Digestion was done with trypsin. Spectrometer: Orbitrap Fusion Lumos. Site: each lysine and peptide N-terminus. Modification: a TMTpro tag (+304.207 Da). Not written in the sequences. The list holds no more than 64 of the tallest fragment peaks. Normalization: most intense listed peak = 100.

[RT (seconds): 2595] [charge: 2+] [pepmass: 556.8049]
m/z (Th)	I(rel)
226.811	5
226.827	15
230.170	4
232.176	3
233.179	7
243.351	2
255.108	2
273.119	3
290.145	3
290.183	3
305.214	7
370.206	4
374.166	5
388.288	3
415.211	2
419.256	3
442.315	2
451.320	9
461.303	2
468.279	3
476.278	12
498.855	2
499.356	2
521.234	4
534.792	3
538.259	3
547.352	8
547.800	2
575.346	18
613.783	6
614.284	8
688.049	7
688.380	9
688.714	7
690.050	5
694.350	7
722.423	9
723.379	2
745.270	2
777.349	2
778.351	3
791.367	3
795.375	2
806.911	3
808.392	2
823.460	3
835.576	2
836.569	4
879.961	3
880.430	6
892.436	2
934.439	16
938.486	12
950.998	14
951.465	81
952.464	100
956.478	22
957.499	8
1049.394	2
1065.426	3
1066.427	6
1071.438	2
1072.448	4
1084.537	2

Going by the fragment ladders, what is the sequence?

Precursor m/z 556.8049 at 2+ works out to 1111.595 Da neutral mass.

The y-ion series, read from the C-terminus, with a start of 19.018 (water plus a proton):
y2 290.145: +271.127 = a gap that may be D + R (this step gives no order)
y4 538.259: +248.114 = a gap that may be F + T (this step gives no order)
y? 694.350: +156.091 = a gap that may be R, or G + V (this step gives no order)
How far from the last y ion to MH+? 418.25 = N with the terminal +304.21

b ions read from the N-terminal end; the starting point is a proton (1.007):
b1 419.256: +418.249 = N with the terminal +304.21
b2 476.278: +57.022 = G
b3 575.346: +99.068 = V
b5 823.460: +248.114 = a gap that may be F + T (this step gives no order)
b6 938.486: +115.026 = D
Step from the final b ion to the whole peptide (MH+ - H2O): 156.11 = R

These singly charged ions give only part of the sequence: NGV[gap 248.114]DR.

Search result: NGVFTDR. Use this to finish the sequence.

FT accounts for the 248.114 gap (calc. 248.116).
Whole peptide: calculated 1111.595 Da, measured 1111.595.

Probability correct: 0.99
Assigned peaks: 290.15: y2; 538.26: y4; 694.35: y6; 419.26: b1; 476.28: b2; 575.35: b3; 823.46: b5; 938.49: b6; 273.12: y2-NH3; 374.17: y3-NH3; 521.23: y4-NH3; 547.35: a3; 547.80: parent-H2O++; 305.21: cleaved tag